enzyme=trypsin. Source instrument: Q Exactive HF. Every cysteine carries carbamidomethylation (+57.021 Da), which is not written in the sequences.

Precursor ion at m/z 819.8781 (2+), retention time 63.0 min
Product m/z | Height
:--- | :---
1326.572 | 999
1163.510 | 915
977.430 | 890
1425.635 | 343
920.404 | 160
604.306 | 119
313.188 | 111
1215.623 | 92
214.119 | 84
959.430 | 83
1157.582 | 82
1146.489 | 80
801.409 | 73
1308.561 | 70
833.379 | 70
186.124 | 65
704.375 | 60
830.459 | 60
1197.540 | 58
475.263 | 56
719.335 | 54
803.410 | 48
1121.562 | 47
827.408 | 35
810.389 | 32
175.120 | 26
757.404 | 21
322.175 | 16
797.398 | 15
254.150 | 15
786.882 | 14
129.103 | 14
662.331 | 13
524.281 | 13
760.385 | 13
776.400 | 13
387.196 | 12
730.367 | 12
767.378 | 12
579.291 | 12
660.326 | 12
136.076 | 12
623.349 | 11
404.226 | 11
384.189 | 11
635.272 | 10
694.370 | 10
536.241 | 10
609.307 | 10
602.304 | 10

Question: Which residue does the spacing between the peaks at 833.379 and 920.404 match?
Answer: A difference of 87.025 is observed; it matches serine (S), residue mass 87.032.

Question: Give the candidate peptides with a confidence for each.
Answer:
- NVVYWGSNDEATQR [0.99]

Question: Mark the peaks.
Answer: 1326.572 (y11), 1163.510 (y10), 977.430 (y9), 1425.635 (y12), 920.404 (y8), 604.306 (y5), 313.188 (b3), 214.119 (b2), 1146.489 (b10-H2O), 1308.561 (y11-H2O), 833.379 (y7), 186.124 (a2), 475.263 (y4), 719.335 (y6), 175.120 (y1), 662.331 (b5), 387.196 (y3-NH3), 136.076 (immonium Y), 404.226 (y3)